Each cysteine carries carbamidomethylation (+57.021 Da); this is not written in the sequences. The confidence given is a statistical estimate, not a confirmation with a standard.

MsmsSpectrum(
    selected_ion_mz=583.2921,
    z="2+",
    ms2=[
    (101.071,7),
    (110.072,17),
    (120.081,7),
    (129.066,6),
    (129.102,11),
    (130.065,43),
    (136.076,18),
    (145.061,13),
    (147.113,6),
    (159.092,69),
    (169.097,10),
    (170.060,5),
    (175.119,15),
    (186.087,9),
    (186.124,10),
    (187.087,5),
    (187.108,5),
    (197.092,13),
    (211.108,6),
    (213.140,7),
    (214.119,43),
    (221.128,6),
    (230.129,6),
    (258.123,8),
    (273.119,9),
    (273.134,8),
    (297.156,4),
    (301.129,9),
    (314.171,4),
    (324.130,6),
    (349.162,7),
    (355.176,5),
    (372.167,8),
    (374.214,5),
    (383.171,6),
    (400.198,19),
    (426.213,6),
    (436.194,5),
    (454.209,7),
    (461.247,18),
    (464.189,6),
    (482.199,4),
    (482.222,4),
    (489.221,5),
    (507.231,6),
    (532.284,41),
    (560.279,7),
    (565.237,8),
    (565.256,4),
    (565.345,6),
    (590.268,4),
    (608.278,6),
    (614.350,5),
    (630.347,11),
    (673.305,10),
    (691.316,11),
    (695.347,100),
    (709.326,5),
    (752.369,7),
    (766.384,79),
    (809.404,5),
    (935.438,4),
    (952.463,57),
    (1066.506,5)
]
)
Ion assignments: {"175.119": "y1 +R", "374.214": "y3 +AQ", "461.247": "y4 +S", "532.284": "y5 +A", "695.347": "y6 +Y", "766.384": "y7 +A", "952.463": "y8 +W", "1066.506": "y9 +N", "214.119": "b2 +VN", "400.198": "b3 +W", "935.438": "y8-NH3", "197.092": "b2-NH3", "383.171": "b3-NH3", "454.209": "b4-NH3", "186.124": "a2", "230.129": "WA-CO internal", "258.123": "WA internal", "273.134": "NW-CO internal", "301.129": "NW internal", "372.167": "NWA internal", "101.071": "Q immonium", "136.076": "Y immonium", "159.092": "W immonium"}
Best hit: VNWAYASAQR
Confidence: confident, 99%
Modified residues: none
Molecular formula: C52H76N16O15
Theoretical neutral mass: 1164.5676 Da
Share of listed intensity explained: 64%
Bond coverage: 8 of 9

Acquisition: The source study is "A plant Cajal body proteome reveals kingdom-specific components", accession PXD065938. Sample source (organism): Nicotiana benthamiana. Recorded for this sample: material: leaf; extract: streptavidin-enriched biotinylated proteins; treatment: biotin labelling; method: Q Exactive HF, top7; pooled peak list. The peptides result from digestion with trypsin. Fragment m/z values are singly charged equivalents where a charge could be assigned, and as recorded otherwise.